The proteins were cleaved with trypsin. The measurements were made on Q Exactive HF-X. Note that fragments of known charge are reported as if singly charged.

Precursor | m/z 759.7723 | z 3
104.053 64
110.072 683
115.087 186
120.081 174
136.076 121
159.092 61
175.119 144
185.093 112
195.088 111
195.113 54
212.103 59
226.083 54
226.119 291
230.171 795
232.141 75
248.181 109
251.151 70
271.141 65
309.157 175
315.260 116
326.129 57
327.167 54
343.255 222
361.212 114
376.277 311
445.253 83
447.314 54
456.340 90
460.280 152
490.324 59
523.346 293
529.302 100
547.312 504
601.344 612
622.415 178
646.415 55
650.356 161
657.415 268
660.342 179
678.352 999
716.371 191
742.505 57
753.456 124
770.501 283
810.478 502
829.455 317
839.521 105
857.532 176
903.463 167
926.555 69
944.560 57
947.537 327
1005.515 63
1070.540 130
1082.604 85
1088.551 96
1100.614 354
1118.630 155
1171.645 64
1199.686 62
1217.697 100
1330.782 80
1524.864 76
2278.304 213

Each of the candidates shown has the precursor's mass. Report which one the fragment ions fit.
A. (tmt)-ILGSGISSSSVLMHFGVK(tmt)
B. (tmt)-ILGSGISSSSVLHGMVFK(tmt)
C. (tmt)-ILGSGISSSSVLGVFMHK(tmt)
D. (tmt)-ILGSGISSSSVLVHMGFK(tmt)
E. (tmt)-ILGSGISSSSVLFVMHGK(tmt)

B: (tmt)-ILGSGISSSSVLHGMVFK(tmt).

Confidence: high, 99%
Assigned peaks: cleaved tag = 230.171, imm H = 110.072, y5 = 810.478, b10-H2O = 1100.614, y6 = 947.537, y1 = 376.277, y2 = 523.346, b6 = 770.501, b5 = 657.415, b1 = 343.255, y3 = 622.415, b7 = 857.532, imm F = 120.081, b10 = 1118.630, y4 = 753.456, a1 = 315.260, int HG = 195.088, b7-H2O = 839.521, b11 = 1217.697, b2 = 456.340, b12 = 1330.782, b14 = 1524.864, int LH = 251.151, b8-H2O = 926.555, imm M = 104.053, b11-H2O = 1199.686, int HGM = 326.129, a6 = 742.505, b8 = 944.560